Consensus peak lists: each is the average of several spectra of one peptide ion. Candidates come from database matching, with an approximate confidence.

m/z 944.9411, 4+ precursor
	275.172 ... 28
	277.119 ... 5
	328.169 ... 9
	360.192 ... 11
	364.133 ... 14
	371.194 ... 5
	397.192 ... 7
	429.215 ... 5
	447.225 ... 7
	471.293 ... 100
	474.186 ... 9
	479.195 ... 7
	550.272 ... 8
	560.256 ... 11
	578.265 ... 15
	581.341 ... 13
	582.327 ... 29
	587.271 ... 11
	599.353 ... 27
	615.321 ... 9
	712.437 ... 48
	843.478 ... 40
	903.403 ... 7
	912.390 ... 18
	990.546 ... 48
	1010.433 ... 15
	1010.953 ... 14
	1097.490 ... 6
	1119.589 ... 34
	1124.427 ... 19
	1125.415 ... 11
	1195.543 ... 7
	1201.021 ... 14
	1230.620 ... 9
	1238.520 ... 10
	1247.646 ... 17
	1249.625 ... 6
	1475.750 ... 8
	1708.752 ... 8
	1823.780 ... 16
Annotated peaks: 471.293: y5 | 712.437: y7 | 990.546: y9 | 843.478: y8 | 1119.589: y10 | 582.327: y6-NH3 | 275.172: y3 | 599.353: y6 | 1247.646: y11 | 578.265: b5 | 364.133: b3-H2O | 560.256: b5-H2O | 1230.620: y11-NH3 | 615.321: y11-H2O^2 | 328.169: MPV internal | 550.272: a5 | 1475.750: y13 | 479.195: b4 | 371.194: IQE internal | 277.119: EF internal
Best hit: YSMPVPM[Oxidation]MNIIN[Deamidated]GGEHADNNVDIQEFMIQPVGAK
Confidence: 0.50
Lower-ranked matches: YSMPVPMM[Oxidation]NIINGGEHADN[Deamidated]NVDIQEFMIQPVGAK, 0.15; YSMPVPM[Oxidation]MN[Deamidated]IINGGEHADNNVDIQEFMIQPVGAK, 0.10; YSMPVPM[Oxidation]MNIINGGEHADN[Deamidated]NVDIQEFMIQPVGAK, 0.10; anything else, 0.15

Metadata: The specimen is from Escherichia coli. Fragmentation type: HCD.